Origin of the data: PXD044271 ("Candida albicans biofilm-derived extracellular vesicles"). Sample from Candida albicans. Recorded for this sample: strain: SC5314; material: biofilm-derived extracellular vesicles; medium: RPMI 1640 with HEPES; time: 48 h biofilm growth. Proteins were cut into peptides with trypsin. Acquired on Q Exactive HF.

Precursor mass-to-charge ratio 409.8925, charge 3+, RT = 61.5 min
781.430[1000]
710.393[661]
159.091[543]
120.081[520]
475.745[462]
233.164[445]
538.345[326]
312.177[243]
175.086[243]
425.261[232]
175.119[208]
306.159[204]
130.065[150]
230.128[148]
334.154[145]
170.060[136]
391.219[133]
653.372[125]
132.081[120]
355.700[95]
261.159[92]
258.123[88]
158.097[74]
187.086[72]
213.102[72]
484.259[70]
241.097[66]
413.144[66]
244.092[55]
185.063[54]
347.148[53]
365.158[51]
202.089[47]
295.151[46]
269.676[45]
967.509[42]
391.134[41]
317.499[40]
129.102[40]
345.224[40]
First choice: IFWAGDLLHR
Confidence: near certain, 99%
Theoretical neutral mass: 1226.6560 Da
Intensity explained: 81%
Backbone bonds with an ion: 8 of 9
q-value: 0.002
Source protein: pH-regulated antigen PRA1 (PRA1, P87020)
Protein's organism: Candida albicans
Precursor neutral mass: 1226.656 Da
Peptide ends: one end was not made by the enzyme
Stretches of unproven order: I1-F2
Fragment matches:
781.430[1000] y7
710.393[661] y6
159.091[543] immonium W
120.081[520] immonium F
475.745[462] y8-NH3++
233.164[445] a2
538.345[326] y4
312.177[243] y2
175.086[243] n/a
425.261[232] y3
175.119[208] y1
306.159[204] int FW-CO
130.065[150] n/a
230.128[148] int WA-CO
334.154[145] int FW
170.060[136] n/a
391.219[133] y7++
653.372[125] y5
132.081[120] n/a
355.700[95] y6++
261.159[92] b2
258.123[88] int WA
158.097[74] n/a
187.086[72] n/a
213.102[72] n/a
484.259[70] y8++
241.097[66] n/a
413.144[66] n/a
244.092[55] int AGD
185.063[54] n/a
347.148[53] n/a
365.158[51] n/a
202.089[47] n/a
295.151[46] y2-NH3
269.676[45] y4++
967.509[42] y8
391.134[41] n/a
317.499[40] n/a
129.102[40] n/a
345.224[40] n/a